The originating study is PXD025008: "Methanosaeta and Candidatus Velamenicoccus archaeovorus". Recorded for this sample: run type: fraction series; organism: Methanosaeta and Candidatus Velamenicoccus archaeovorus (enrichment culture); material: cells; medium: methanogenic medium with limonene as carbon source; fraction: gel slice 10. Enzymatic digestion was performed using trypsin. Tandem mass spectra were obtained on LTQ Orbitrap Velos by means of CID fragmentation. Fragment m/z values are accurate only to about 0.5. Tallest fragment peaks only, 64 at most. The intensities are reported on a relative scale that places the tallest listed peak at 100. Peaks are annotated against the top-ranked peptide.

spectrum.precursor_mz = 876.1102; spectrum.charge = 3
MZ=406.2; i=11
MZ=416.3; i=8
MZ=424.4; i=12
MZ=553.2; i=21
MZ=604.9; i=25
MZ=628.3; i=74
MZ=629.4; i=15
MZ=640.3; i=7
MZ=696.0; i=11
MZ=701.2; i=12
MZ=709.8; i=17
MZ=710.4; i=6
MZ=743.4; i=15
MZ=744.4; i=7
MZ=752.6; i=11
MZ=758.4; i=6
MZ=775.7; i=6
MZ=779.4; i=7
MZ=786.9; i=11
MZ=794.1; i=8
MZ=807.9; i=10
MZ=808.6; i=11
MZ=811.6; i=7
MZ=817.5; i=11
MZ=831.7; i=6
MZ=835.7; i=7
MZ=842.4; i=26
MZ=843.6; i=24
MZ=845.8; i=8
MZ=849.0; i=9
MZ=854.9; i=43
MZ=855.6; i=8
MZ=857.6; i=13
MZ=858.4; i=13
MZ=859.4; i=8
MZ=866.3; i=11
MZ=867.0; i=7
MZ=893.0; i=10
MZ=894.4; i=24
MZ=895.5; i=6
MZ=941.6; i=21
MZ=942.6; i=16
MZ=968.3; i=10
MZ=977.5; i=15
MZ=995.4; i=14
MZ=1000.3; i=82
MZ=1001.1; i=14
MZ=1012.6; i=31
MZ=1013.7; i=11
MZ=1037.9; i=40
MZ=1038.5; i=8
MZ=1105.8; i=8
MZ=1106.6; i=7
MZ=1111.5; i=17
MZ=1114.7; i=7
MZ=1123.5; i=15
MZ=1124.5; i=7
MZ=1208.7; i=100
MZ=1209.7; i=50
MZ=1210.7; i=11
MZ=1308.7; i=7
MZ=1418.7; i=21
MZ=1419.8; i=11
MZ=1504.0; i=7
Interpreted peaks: 416.3 -> y3+; 628.3 -> y5+; 743.4 -> y6+; 842.4 -> y7+; 941.6 -> y8+; 1012.6 -> y9+; 1208.7 -> y11+; 604.9 -> y11++; 1504.0 -> y14+; 752.6 -> y14++; 867.0 -> y16++; 1037.9 -> y19++; 786.9 -> y21+++; 406.2 -> b3+; 553.2 -> b4+; 779.4 -> b6+; 894.4 -> b7+; 995.4 -> b8+; 1123.5 -> b9+; 1418.7 -> b12+; 709.8 -> b12++; 758.4 -> b13++; 893.0 -> b16++; 1000.3 -> b18++; 866.3 -> a7+; 1111.5 -> y10+ or y20++; 629.4 -> y5+ isotope; 744.4 -> y6+ isotope; 895.5 -> b7+ isotope; 1013.7 -> y9+ isotope; 1124.5 -> b9+ isotope; 1209.7 -> y11+ isotope; 1419.8 -> b12+ isotope
Potential peptides: {"(ac)-PEHM(ox)PEDTKPVVPVAVVDPDQLR": "firm, 99%"}
Modified residues: acetylation on the N-terminus and oxidation on M4; Elemental formula: C115H184N30O38S; Monoisotopic mass: 2625.3109 Da; Precursor error: -0.8 ppm; Intensity explained: 68%; Bonds covered: 15 of 22; Neutral mass: 2625.309 Da